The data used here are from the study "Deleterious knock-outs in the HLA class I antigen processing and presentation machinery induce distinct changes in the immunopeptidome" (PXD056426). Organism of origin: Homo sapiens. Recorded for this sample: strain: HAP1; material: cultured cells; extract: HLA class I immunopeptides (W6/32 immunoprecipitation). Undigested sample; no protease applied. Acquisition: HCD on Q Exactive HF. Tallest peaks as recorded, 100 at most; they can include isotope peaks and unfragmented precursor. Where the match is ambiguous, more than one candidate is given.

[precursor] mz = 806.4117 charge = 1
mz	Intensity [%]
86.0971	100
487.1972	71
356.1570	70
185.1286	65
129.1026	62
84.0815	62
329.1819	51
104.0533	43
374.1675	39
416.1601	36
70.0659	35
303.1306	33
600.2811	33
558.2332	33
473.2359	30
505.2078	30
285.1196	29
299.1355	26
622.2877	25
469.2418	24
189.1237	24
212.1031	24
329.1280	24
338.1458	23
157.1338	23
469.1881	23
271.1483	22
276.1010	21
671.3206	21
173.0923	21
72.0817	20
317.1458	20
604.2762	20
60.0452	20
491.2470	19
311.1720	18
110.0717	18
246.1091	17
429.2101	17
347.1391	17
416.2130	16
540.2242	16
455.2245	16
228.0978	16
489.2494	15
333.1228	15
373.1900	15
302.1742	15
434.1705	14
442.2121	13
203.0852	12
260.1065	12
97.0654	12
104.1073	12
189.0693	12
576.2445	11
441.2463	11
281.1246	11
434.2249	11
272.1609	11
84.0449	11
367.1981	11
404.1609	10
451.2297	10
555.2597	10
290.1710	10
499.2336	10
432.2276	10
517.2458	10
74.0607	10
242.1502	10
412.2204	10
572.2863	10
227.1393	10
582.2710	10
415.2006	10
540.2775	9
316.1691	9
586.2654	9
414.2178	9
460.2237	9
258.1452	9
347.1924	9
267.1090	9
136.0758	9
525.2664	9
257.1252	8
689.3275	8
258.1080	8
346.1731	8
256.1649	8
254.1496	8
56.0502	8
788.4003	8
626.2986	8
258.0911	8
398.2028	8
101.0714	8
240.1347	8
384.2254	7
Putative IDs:
  IAMGSGTAV, 99%
Modifications: none; Error: +5.0 ppm; Intensity explained: 43%; Bond coverage: 7 of 8
Annotation: 189.1237 is y_2; 290.1710 is y_3; 347.1924 is y_4; 434.2249 is y_5; 491.2470 is y_6; 622.2877 is y_7; 185.1286 is b_2; 316.1691 is b_3; 373.1900 is b_4; 460.2237 is b_5; 517.2458 is b_6; 689.3275 is b_8; 272.1609 is y_3-H2O; 329.1819 is y_4-H2O; 416.2130 is y_5-H2O; 473.2359 is y_6-H2O; 604.2762 is y_7-H2O; 442.2121 is b_5-H2O; 499.2336 is b_6-H2O; 600.2811 is b_7-H2O; 671.3206 is b_8-H2O; 157.1338 is a_2; 432.2276 is a_5; 489.2494 is a_6; 788.4003 is parent-H2O; 228.0978 is internal-SGT-H2O; 246.1091 is internal-SGT; 258.0911 is internal-MGS-H2O; 260.1065 is internal-AMG; 276.1010 is internal-MGS; 303.1306 is internal-GSGT; 317.1458 is internal-SGTA; 333.1228 is internal-MGSG; 347.1391 is internal-AMGS; 60.0452 is S immonium; 72.0817 is V immonium; 74.0607 is T immonium; 86.0971 is L/I immonium; 104.0533 is M immonium